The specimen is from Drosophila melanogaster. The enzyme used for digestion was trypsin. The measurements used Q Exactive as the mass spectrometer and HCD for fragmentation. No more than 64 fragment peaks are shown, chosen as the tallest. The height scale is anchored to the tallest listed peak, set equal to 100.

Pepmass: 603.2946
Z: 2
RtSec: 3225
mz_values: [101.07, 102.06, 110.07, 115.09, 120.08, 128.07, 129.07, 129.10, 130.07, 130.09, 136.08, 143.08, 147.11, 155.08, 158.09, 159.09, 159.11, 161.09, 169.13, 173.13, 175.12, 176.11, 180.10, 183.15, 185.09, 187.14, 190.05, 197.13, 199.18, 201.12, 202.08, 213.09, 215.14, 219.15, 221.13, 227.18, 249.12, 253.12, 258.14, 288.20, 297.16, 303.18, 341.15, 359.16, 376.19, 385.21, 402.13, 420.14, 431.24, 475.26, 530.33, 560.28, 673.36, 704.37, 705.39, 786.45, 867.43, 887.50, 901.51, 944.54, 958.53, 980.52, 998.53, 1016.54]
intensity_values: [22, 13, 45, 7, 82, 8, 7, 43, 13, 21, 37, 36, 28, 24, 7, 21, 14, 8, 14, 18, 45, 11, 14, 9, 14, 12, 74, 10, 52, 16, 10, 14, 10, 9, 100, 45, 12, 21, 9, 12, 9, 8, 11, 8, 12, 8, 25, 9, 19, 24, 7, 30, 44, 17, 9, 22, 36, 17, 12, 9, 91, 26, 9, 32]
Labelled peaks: 175.12 -> y1 +R; 303.18 -> y2 +Q; 431.24 -> y3 +Q; 560.28 -> y4 +E; 673.36 -> y5 +L; 786.45 -> y6 +L; 887.50 -> y7 +T; 1016.54 -> y8 +E; 190.05 -> b1 +(ac)-M(ox); 420.14 -> b3 +ET; 158.09 -> y1-NH3; 998.53 -> y8-H2O; 402.13 -> b3-H2O; 101.07 -> imm Q; 102.06 -> imm E
Putative peptide: (ac)-M(ox)ETLLEQQR
Match confidence: very high
Other contenders: none in contention
Mods: acetylation on the N-terminus and oxidation on M1 | Calculated monoisotopic mass: 1204.5758 Da | Error: -0.9 ppm | Bond coverage: 8 of 8 | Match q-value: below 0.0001 | Protein match: Splicing factor 3A subunit 3 (noi, O46106) | Species: Drosophila melanogaster | Precursor neutral mass: 1204.575 Da | Residues the ladder does not order: none